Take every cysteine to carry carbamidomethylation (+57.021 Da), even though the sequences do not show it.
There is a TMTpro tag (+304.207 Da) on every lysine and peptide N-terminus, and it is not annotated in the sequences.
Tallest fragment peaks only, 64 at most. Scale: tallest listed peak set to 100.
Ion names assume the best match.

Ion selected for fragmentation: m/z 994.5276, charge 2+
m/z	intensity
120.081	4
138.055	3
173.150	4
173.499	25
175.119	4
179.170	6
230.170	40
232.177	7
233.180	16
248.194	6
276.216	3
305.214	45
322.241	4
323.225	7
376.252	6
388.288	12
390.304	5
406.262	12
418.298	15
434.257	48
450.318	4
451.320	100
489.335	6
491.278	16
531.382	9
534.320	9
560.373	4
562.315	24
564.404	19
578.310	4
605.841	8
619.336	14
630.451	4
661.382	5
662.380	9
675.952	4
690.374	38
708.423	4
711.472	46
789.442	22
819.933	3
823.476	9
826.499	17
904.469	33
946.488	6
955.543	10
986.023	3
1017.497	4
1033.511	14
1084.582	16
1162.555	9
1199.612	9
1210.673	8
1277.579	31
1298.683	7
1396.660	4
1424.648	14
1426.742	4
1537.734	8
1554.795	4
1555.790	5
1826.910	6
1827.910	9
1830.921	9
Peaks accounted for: {"y1+": 451.320, "b1+": 434.257, "y3+": 711.472, "whole tag": 305.214, "b5+": 690.374, "b7+": 904.469, "b10+": 1277.579, "b3+": 562.315, "b6+": 789.442, "y2+": 564.404, "y4+": 826.499, "y6+": 1084.582, "b2+": 491.278, "b4+": 619.336, "b8+": 1033.511, "b11+": 1424.648, "a1+": 406.262, "y5+": 955.543, "y7+": 1199.612, "b9+": 1162.555, "a3+": 534.320, "a5+": 662.380, "b12+": 1537.734, "y8+": 1298.683, "y12+ 13C": 1555.790, "imm(F)": 120.081, "a11+": 1396.660, "y12+": 1554.795, "y10+": 1426.742}
Candidate: EGAGAVDEEDFIK (prob. 0.99)
Formula: C75[13C]14H140N16[15N]4O30
Monoisotopic mass: 1987.0395 Da
Intensity explained: 69%
Cleavages seen: 12 of 12
Protein's organism: Rattus norvegicus
Measured neutral mass: 1987.041 Da
Order not shown by the fragments: none

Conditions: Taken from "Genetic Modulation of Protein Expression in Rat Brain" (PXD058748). The specimen is from Rattus norvegicus. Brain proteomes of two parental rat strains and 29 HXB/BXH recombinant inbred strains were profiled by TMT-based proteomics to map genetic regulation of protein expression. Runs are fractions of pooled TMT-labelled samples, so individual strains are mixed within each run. Recorded for this sample: material: whole brain. Proteins were subjected to digestion with trypsin. Note that the data were acquired on Orbitrap Fusion with HCD fragmentation.